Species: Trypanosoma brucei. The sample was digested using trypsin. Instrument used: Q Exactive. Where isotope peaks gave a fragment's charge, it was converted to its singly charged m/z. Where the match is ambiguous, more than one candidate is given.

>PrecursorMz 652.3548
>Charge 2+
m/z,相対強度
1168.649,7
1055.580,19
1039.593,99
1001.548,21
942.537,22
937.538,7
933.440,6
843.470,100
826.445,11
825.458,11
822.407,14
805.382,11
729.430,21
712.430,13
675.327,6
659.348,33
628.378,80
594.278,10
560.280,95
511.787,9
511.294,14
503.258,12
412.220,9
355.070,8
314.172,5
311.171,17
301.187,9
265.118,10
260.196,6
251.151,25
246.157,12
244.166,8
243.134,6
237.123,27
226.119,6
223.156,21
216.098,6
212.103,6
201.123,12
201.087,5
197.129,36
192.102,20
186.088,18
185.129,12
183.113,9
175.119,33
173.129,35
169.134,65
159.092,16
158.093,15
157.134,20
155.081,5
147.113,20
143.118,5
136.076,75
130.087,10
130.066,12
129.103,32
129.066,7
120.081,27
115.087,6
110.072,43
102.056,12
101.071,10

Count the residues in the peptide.
The peptide is 12 residues long.

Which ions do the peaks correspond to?
175.12 y1 +R | 246.16 y2 +A | 628.38 y6 | 729.43 y7 +T | 843.47 y8 +N | 942.54 y9 +V | 1039.59 y10 +P | 265.12 b2 +YT | 158.09 y1-NH3 | 825.46 y8-H2O | 826.45 y8-NH3 | 511.29 y10-H2O²⁺ | 511.79 y10-NH3²⁺ | 237.12 a2 | 311.17 int. PVN | 412.22 int. TPVN | 136.08 imm(Y)

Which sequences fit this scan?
{"YTPVNTPLTAAR": "99%"}

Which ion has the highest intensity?
The peak at m/z 843.470 is y8: the last 8 residues (NTPLTAAR), charge 1+.

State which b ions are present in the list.
b2.

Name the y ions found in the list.
y1, y2, y6, y7, y8, y9 and y10.